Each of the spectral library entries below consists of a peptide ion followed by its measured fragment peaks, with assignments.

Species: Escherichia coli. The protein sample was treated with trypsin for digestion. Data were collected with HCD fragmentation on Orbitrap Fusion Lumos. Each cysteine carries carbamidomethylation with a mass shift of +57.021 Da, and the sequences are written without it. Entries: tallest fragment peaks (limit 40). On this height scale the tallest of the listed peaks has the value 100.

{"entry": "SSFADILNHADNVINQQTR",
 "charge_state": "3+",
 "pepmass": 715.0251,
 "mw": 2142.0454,
 "peaks": [[159.092,25],[175.119,14,"y1"],[178.289,18],[276.168,21,"y2"],[304.130,20,"b3-H2O"],[316.152,11],[415.220,11],[517.311,35],[619.247,12],[628.253,15],[643.297,14,"b12 2+"],[646.328,45,"y5"],[646.355,71],[657.004,12,"y17 3+"],[671.982,12],[688.402,16],[692.831,25,"b13 2+"],[696.361,15],[705.350,14,"y12 2+"],[708.992,18],[759.411,28,"y6"],[759.440,59],[761.892,23,"y13 2+"],[842.907,11],[860.487,100],[875.949,47,"y15 2+"],[902.497,37],[902.956,11,"y16-NH3 2+"],[907.429,13],[911.467,45,"y16 2+"],[950.360,11],[985.002,36,"y17 2+"],[1015.582,42],[1046.567,19],[1079.402,17],[1084.591,12],[1161.594,29],[1229.681,16],[1285.585,11,"b12"],[1384.654,13,"b13"]]}
Posterior probability: 99%

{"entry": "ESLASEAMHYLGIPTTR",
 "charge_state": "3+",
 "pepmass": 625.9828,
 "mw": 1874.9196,
 "peaks": [[178.285,30],[178.290,19],[217.082,7,"b2"],[237.638,13,"y4 2+"],[254.151,6],[266.151,8],[294.145,7],[312.156,21,"b3-H2O"],[316.188,6],[345.160,6],[383.194,16,"b4-H2O"],[396.189,12],[412.220,8],[474.269,54,"y4"],[495.258,36],[513.268,12],[529.296,9,"y9 2+"],[562.282,11],[585.992,8],[591.315,6],[608.342,27],[609.325,9],[614.643,9],[619.979,14,"prec-H2O 3+"],[620.321,22],[630.334,11,"y11 2+"],[644.374,33,"y6"],[682.854,58],[694.855,18,"y12 2+"],[695.356,18,"y12 2+ iso1"],[732.387,14],[738.372,100,"y13 2+"],[757.459,13,"y7"],[773.890,64,"y14 2+"],[789.409,15],[830.432,18,"y15 2+"],[920.522,13,"y8"],[1101.467,8,"b10-H2O"],[1123.558,7],[1271.576,17,"b12-H2O"]]}
Posterior probability: 99%